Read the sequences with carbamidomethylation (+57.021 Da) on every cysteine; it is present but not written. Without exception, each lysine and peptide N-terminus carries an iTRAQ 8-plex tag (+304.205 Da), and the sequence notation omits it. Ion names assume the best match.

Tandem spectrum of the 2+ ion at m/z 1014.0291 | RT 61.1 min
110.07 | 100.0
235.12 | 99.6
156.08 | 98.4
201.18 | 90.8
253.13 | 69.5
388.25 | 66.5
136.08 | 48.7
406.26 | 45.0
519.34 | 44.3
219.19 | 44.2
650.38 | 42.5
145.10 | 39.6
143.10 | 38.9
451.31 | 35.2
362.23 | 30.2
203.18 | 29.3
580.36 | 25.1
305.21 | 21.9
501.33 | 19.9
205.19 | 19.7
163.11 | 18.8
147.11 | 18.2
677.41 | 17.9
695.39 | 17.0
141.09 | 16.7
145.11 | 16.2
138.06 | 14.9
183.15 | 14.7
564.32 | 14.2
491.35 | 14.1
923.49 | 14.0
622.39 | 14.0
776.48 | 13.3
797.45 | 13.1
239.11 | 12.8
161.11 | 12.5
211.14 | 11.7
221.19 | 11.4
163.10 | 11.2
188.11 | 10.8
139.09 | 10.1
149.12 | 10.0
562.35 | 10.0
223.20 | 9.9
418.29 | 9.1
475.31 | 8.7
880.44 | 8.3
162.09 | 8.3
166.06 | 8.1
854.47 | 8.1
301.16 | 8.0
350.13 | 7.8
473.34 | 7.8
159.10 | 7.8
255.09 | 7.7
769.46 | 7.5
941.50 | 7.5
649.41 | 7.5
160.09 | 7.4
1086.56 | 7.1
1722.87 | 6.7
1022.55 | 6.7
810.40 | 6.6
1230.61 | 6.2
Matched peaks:
| m/z | ion |
|---|---|
| 136.08 | Imm-Y |
| 305.21 | cleaved tag |
| 406.26 | b(1) |
| 451.31 | y(1) |
| 491.35 | a(2) |
| 501.33 | b(2)-H2O |
| 519.34 | b(2) |
| 562.35 | y(2)-H2O |
| 580.36 | y(2) |
| 622.39 | a(3) |
| 650.38 | b(3) |
| 695.39 | y(3) |
| 797.45 | b(4) |
| 810.40 | y(4) |
| 854.47 | b(5) |
| 923.49 | y(5) |
| 941.50 | b(6) |
| 1086.56 | y(6) |
| 1230.61 | y(8) |
First choice: TLMFGSYLDDEK
Confidence: 99%
Not ruled out: nothing close
Calculated mass: 2026.0543 Da
Precursor mass error: -5.2 ppm
Explained intensity: 27%
Bonds covered: 11 of 11
Taxon: Homo sapiens
Precursor neutral mass: 2026.044 Da
Order taken from the database: none

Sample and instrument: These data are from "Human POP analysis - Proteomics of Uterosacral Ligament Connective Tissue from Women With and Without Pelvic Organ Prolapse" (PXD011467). Origin (species): Homo sapiens. Sample details: material: uterosacral ligament connective tissue. The peptides result from digestion with trypsin. Instrument used: Q Exactive.